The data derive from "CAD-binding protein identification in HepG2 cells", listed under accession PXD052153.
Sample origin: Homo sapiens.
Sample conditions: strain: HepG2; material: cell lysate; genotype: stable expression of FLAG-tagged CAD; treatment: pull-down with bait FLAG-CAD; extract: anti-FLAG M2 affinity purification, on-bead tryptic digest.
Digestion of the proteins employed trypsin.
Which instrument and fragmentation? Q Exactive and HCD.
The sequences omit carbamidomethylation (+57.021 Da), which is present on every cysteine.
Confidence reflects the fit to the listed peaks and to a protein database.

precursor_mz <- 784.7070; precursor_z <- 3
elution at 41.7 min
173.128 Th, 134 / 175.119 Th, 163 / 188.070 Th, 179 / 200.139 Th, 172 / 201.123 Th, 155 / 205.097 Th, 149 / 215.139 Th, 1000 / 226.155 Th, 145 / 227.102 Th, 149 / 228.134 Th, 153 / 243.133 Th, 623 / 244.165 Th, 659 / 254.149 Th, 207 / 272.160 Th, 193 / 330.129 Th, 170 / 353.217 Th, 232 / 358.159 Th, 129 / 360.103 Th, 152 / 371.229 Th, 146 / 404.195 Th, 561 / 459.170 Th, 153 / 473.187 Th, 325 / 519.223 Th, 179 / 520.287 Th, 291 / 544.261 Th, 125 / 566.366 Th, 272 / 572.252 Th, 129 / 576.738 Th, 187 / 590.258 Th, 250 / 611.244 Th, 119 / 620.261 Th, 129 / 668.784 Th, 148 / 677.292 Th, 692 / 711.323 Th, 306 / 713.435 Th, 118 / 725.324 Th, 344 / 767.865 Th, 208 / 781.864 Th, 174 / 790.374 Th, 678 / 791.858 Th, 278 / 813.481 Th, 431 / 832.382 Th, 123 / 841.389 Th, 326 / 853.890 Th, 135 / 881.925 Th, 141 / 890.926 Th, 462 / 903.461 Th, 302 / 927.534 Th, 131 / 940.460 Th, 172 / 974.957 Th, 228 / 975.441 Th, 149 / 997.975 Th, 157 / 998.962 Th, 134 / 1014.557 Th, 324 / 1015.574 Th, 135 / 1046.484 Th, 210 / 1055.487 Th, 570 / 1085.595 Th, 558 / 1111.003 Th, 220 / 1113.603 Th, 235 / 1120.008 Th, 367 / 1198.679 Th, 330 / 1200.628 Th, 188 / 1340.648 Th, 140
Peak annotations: internal VT-CO = 173.128, internal VT = 201.123, a2 = 215.139, y2-H2O = 226.155, b2 = 243.133, y2 = 244.165, internal LSA-H2O = 254.149, internal LSA = 272.160, internal DDV = 330.129, b3 = 358.159, internal EDD = 360.103, y3 = 404.195, internal EDDV = 459.170, b4 = 473.187, y4 = 519.223, a5 = 544.261, b5 = 572.252, y5 = 590.258, y6 = 677.292, y7 = 790.374, y14^2 = 791.858, y15-H2O^2 = 832.382, y15^2 = 841.389, y16-H2O^2 = 881.925, y16^2 = 890.926, y8 = 903.461, y17^2 = 940.460, y18^2 = 997.975, y19-H2O^2 = 1046.484, y19^2 = 1055.487, y20-H2O^2 = 1111.003, y10 = 1113.603, y20^2 = 1120.008, y11 = 1200.628
Likeliest peptide: IEDDVVVTQDSPLILSADCPK + a calcium ion in place of two protons (+37.947 Da) (site open)
Match confidence: fairly high
Protein match: Xaa-Pro aminopeptidase 3 (XPNPEP3, Q9NQH7) | Residues: 474-494 | Protein's organism: Homo sapiens | Measured neutral mass: 2351.099 Da